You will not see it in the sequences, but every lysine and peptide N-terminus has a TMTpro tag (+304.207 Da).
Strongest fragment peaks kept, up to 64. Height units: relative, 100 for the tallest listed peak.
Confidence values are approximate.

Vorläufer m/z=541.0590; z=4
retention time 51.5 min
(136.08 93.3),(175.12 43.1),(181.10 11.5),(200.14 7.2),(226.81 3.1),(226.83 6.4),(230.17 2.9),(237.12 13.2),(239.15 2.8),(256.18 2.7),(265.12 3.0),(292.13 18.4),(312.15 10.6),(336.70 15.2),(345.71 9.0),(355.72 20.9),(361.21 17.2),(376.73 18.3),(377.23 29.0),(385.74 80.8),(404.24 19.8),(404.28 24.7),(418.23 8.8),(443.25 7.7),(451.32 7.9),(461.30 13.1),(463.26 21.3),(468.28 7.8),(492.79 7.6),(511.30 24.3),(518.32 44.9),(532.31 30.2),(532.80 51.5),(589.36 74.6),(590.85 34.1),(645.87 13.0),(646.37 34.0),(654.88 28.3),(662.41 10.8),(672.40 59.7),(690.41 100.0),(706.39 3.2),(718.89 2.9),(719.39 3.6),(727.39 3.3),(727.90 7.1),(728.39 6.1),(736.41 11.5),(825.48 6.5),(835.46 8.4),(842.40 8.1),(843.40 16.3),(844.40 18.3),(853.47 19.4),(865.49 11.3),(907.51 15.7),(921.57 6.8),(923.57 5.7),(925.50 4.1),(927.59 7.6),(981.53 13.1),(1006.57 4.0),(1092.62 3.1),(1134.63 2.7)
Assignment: VGGATYQVPVDVRPSRR [high, 99%]
Modified residues: only the fixed ones
Theoretical neutral mass: 2160.2088 Da
Error: -0.9 ppm
Share of listed intensity explained: 76%
Backbone bonds with an ion: 12 of 16
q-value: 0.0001
Protein: Small ribosomal subunit protein uS7 (rpsG, Q6MJ12)
Protein positions: 81-97
Species: Bdellovibrio bacteriovorus
Observed mass: 2160.207 Da
Interpreted peaks:
ion	m/z
y1	175.12
y6 2+	385.74
y7 2+	443.25
y8 2+	492.79
y9 3+	361.21
y10 2+	590.85
y11 2+	654.88
y12 2+	736.41
b1	404.28
b2	461.30
b3	518.32
b4	589.36
b5	690.41
b6	853.47
b7	981.53
y6-H2O 2+	376.73
y6-NH3 2+	377.23
y9-H2O 2+	532.31
y9-NH3 2+	532.80
y11-H2O 2+	645.87
y11-NH3 2+	646.37
y12-NH3 2+	727.90
b5-H2O	672.40
b6-H2O	835.46
a5	662.41
a6	825.48
internal TY-CO	237.12
internal VR	256.18
internal TY	265.12
internal YQ	292.13
internal PVD	312.15
imm Y	136.08

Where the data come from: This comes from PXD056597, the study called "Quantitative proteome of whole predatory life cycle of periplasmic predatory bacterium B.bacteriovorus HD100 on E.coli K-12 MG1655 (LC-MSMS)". Organism: Bdellovibrio bacteriovorus HD100. Sample details: strain: HD100 and K-12 MG1655; material: cell pellet; genotype: wild type; medium: Ca/HEPES buffer. Protein digestion was performed with trypsin. The instrument in this experiment was Orbitrap Fusion Lumos.